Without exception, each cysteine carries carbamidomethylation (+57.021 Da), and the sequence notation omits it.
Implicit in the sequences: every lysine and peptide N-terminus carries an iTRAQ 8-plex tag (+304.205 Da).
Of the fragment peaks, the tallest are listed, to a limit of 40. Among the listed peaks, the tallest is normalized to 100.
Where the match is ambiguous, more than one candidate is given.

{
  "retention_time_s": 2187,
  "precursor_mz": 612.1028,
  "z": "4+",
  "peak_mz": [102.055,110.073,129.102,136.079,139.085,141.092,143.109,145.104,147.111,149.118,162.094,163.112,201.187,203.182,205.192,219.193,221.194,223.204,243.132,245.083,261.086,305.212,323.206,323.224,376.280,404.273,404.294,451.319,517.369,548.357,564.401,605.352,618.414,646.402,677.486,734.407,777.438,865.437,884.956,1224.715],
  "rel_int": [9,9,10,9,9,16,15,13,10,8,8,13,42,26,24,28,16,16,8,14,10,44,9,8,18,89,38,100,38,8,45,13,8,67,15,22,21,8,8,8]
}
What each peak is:
102.055 → E immonium
243.132 → internal LE
305.212 → tag ion
376.280 → a1
404.273 → b1
451.319 → y1
517.369 → b2
564.401 → y2
605.352 → internal GKD
618.414 → a3
646.402 → b3
677.486 → y3
777.438 → b4
884.956 → b10²⁺
Leading candidate: VLEMEGKDEELIK (0.99)
Theoretical neutral mass: 2444.3964 Da
Error: -5.9 ppm
Intensity explained: 55%
Protein: Cortactin-binding protein-2 N-terminal domain-containing protein (FILIP1L, A0ABI7XM41)
Measured neutral mass: 2444.382 Da
Stretches of unproven order: E5-E10

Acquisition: The biological material was derived from Felis catus. Sample details: time: 7 days post-infection. The enzyme used for digestion was trypsin. Spectra were acquired on TripleTOF 5600.